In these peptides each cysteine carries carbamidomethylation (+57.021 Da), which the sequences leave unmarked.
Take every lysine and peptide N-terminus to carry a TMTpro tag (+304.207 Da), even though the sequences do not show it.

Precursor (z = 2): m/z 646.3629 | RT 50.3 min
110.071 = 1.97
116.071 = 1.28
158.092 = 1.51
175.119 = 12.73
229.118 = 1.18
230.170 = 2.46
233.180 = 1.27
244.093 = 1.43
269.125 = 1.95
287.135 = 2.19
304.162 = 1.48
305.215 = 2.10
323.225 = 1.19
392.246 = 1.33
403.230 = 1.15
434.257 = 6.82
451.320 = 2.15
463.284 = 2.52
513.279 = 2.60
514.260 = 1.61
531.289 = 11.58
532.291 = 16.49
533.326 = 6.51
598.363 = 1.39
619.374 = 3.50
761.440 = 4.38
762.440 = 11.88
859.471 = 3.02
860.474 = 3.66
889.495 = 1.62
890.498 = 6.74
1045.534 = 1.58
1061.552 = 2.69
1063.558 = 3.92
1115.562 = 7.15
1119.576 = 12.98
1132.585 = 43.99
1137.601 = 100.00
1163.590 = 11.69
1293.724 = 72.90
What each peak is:
y(1) +R 175.119
y(2) +E 304.162
y(3) +V 403.230
y(4) +Q 531.289
b(1) +E 434.257
b(2) +V 533.326
b(4) +LD 761.440
b(5) +Q 889.495
y(1)-NH3 158.092
y(2)-NH3 287.135
y(4)-H2O 513.279
y(4)-NH3 514.260
tag ion 305.215
Leading candidate: EVLDQVER, high, 90%
Formula: C49[13C]7H95N13[15N]2O19 | Share of listed intensity explained: 15% | Backbone bonds with an ion: 6 of 7 | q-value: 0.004 | From protein: Proto-oncogene tyrosine-protein kinase Src (Src, Q9WUD9) | Precursor neutral mass: 1290.711 Da | Residues the ladder does not order: L3-D4

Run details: Sample source (organism): Rattus norvegicus. Recorded for this sample: material: hippocampus; time: young adult (8 weeks old at start); tmt mix: ethanol gavage and water gavage rats; fraction: 10. The digest was prepared with trypsin. For these measurements the instrument was Q Exactive HF.